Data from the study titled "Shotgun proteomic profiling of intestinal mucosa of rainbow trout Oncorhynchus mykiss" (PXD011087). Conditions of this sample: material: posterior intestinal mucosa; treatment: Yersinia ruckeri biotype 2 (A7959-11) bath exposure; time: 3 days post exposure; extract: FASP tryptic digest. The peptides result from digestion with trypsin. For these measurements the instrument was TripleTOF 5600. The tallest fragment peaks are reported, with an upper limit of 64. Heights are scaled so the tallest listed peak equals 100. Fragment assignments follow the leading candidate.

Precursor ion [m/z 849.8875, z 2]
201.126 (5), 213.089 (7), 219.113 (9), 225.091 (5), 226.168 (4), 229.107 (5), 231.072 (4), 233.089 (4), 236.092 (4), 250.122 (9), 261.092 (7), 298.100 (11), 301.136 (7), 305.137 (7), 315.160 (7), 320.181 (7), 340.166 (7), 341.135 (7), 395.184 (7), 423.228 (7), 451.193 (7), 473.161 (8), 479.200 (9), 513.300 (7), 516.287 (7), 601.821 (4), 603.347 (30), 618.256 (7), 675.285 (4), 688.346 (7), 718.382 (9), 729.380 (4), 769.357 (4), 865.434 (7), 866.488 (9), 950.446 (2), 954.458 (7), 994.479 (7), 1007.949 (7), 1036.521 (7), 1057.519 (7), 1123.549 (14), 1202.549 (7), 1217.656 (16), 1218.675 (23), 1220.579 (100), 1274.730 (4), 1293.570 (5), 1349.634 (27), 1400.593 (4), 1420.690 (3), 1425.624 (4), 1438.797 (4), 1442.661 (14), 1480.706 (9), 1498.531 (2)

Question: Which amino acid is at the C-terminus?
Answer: Residue: arginine (R).

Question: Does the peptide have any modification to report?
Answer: None to report.

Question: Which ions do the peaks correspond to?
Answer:
mz,ion
603.347,y5
718.382,y6
865.434,y7
994.479,y8
1123.549,y9
1220.579,y10
1349.634,y11
219.113,b2
479.200,b4
1202.549,y10-H2O
261.092,internal ME

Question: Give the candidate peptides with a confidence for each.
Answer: FAMEPEEFDSEVLR (very strong)

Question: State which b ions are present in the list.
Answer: b2 and b4.